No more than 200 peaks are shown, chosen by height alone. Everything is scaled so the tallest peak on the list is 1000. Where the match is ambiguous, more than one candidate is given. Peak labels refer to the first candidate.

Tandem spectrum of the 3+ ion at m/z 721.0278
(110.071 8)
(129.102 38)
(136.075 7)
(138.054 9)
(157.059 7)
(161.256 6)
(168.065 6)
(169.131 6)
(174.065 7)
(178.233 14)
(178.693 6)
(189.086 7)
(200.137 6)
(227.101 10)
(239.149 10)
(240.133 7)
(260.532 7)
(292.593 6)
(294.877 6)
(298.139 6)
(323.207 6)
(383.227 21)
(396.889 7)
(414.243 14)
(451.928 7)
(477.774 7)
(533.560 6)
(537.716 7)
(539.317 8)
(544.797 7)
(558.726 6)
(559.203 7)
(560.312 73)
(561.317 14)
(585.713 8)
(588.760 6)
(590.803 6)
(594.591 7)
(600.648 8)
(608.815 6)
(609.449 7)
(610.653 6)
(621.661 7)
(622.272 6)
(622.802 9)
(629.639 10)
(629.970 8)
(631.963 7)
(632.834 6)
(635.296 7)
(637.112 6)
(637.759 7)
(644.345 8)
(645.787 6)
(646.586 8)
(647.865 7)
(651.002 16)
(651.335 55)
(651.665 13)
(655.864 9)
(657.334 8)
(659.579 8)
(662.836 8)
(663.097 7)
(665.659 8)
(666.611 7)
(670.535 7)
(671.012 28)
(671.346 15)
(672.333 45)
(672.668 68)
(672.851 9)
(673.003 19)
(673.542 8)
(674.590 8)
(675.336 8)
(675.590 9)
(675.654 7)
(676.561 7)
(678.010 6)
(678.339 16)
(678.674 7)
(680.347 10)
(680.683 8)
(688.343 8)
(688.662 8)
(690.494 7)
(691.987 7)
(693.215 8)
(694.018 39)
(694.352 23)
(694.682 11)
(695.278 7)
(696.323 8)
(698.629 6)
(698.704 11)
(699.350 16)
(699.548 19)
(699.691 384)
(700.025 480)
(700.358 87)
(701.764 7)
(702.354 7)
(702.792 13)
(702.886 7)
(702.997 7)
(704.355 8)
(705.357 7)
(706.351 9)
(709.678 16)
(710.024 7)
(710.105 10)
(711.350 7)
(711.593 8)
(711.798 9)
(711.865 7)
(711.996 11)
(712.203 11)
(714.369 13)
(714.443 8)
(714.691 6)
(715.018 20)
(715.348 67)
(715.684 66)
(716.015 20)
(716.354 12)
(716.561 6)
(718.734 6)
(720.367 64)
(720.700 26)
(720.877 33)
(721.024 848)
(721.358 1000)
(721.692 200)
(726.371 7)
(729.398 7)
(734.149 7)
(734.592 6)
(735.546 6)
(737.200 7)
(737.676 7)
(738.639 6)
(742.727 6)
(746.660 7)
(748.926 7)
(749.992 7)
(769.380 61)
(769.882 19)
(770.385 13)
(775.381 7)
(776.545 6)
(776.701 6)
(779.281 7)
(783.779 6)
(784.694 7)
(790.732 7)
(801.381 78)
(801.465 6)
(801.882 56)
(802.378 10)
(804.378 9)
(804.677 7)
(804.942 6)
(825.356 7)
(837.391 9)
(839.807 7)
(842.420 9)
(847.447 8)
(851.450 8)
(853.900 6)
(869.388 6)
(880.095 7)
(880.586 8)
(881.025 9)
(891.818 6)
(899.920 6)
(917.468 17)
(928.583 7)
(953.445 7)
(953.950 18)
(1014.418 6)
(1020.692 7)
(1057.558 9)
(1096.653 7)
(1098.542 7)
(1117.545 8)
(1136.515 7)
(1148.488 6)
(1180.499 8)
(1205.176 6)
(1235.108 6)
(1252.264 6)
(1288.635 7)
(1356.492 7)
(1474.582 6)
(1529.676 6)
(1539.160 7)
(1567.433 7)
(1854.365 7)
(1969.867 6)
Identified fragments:
y4	560.31
y5	675.34
y6	804.38
y7	917.47
y9	1117.55
y15^2+	953.45
b10^2+	622.80
b13^2+	801.38
y3-NH3	414.24
y5-H2O	657.33
b2-NH3	239.15
b9-NH3	1098.54
precursor-CH4SO^3+	699.69
precursor-H2O^3+	715.02
precursor-NH3^3+	715.35
precursor^3+	721.02
y4 M+1	561.32
precursor-CH4SO^3+ M+1	700.03
precursor-CH4SO^3+ M+2	700.36
precursor-NH3^3+ M+1	715.68
precursor-NH3^3+ M+2	716.02
precursor-NH3^3+ M+3	716.35
precursor^3+ M+1	721.36
precursor^3+ M+2	721.69
b13^2+ M+1	801.88
b13^2+ M+2	802.38
Suggested sequence: VRQVREM(ox)EAELEDERKQ
Chance of being right: 90%
PTMs: oxidation on M7; Calculated mass: 2160.0593 Da; Backbone bonds with an ion: 6 of 16; Protein match: Myosin-9 (MYH9, P35579)

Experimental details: The sample is from Homo sapiens. Sample conditions: material: tumor tissue; clinical group: clear cell renal cell carcinoma; extract: HLA class II peptides (Tü39 and L243 immunoprecipitation). These peptides were analyzed without prior protease digestion. The peptide ions were fragmented by HCD; the mass spectrometer was LTQ Orbitrap.